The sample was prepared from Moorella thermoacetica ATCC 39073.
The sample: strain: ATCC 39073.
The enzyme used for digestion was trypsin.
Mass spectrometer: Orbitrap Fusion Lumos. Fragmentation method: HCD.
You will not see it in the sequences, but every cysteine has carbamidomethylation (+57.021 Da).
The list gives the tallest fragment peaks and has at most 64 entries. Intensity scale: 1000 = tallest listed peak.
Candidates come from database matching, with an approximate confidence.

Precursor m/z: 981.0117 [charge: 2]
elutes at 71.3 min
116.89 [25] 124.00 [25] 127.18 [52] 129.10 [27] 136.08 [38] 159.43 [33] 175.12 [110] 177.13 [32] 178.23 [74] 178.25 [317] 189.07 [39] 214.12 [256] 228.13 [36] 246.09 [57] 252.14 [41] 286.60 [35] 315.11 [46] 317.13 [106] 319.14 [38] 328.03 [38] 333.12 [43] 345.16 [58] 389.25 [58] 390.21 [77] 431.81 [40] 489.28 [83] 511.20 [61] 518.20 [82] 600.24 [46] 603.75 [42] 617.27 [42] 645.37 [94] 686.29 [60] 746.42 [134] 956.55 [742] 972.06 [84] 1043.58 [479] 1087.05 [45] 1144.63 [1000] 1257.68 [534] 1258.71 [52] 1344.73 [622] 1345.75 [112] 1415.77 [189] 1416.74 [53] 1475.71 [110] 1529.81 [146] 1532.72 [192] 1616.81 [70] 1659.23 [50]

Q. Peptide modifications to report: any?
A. No modification to report.

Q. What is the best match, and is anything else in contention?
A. VNMSNASITSPITGVVTNR
Estimated confidence: 99%

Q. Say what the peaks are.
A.
175.12	y1
214.12	b2
246.09	int NM
315.11	int NMS-H2O
333.12	int NMS
345.16	b3
390.21	y3
489.28	y4
600.24	b6-NH3
617.27	b6
645.37	y6
686.29	b7-H2O
746.42	y7
956.55	y9
1043.58	y10
1144.63	y11
1415.77	y14
1529.81	y15

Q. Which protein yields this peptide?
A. Secretion protein HlyD (Moth_2322, Q2RG30), residues 208 to 226; number of other genes with the same peptide: 2.

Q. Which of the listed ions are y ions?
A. y1, y3, y4, y6, y7, y9, y10, y11, y14 and y15.

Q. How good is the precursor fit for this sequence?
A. Expected m/z 981.0097; deviation +2.1 ppm.